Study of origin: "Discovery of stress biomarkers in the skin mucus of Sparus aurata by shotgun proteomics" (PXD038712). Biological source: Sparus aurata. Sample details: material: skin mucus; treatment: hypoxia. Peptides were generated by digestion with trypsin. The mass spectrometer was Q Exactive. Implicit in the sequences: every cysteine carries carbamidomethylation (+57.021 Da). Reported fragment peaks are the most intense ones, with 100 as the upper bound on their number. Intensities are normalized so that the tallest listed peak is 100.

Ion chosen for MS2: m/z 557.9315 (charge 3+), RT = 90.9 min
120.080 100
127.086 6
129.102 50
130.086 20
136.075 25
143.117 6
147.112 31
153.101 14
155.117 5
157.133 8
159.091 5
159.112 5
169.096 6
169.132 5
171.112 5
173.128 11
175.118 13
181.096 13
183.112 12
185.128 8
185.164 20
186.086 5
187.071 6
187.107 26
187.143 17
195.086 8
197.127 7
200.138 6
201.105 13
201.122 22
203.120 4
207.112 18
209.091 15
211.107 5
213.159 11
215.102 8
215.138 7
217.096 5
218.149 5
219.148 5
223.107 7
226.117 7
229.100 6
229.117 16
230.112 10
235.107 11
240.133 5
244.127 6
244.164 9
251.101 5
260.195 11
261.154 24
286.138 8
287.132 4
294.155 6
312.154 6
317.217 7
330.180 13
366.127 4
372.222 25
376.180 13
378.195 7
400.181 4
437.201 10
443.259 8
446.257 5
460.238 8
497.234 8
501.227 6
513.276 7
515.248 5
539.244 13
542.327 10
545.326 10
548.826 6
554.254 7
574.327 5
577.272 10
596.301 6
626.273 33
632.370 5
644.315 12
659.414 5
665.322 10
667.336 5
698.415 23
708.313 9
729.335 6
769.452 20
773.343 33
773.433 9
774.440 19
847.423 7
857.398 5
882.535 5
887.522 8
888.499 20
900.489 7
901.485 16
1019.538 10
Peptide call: EVTQGVDAVFSYDNK
Reliability: 0.99
Modifications: none
Molecular formula: C73H110N18O27
Precursor mass error: -3.7 ppm
Backbone bonds with an ion: 9 of 14
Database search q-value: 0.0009
Protein: Hemopexin (hpxb, A0A671UCQ0)
Position in protein: 291-305
Residues whose order the peaks leave open: E1-V2, T3-G5, V6-D7, A8-V9
Annotated peaks: 120.080 imm. F; 129.102 y1-H2O; 626.273 y5; 773.343 y6; 147.112 y1; 136.075 imm. Y; 261.154 y2; 201.122 a2; 130.086 y1-NH3; 229.117 b2; 376.180 y3; 539.244 y4; 497.234 b5-H2O; 286.138 internal-VDA; 596.301 b6-H2O; 244.127 y2-NH3; 729.335 b7; 312.154 b3-H2O; 515.248 b5; 211.107 b2-H2O; 400.181 internal-QGVD; 287.132 internal-TQG; 366.127 internal-SYD